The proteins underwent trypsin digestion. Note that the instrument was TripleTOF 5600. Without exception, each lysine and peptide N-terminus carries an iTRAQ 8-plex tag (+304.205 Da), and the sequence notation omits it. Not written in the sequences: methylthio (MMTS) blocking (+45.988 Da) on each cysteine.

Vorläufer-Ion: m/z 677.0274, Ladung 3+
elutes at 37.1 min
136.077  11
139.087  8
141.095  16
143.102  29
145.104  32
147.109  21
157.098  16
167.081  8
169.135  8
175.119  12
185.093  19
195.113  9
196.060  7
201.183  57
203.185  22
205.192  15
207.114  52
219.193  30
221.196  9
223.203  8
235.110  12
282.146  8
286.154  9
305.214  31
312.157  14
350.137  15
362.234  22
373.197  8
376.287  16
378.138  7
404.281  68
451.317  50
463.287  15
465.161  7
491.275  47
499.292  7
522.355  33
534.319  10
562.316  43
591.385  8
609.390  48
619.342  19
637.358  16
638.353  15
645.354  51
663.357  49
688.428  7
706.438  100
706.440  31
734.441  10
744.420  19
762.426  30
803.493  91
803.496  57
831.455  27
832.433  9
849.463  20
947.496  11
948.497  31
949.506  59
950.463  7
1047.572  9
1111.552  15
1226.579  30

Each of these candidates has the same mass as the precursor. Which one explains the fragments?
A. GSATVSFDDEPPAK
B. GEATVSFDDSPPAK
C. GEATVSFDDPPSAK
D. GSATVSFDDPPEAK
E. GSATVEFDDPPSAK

Answer: C
Matched ions (b and y): 3 for A, 11 for B, 13 for C, 3 for D and 9 for E.

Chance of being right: 99%
Peaks accounted for:
803.493	y5
645.354	b4-18
451.317	y1
663.357	b4
609.390	y3
491.275	b2
562.316	b3
522.355	y2
706.440	y4
305.214	whole tag
762.426	b5
1226.579	b9
831.455	b6-18
362.234	b1
849.463	b6
744.420	b5-18
185.093	int. PS
157.098	int. PS-28
350.137	int. SFD
1111.552	b8
463.287	a2
534.319	a3
195.113	int. PP
282.146	int. PPS
591.385	y3-18
167.081	int. PS-18
465.161	int. SFDD
688.428	y4-18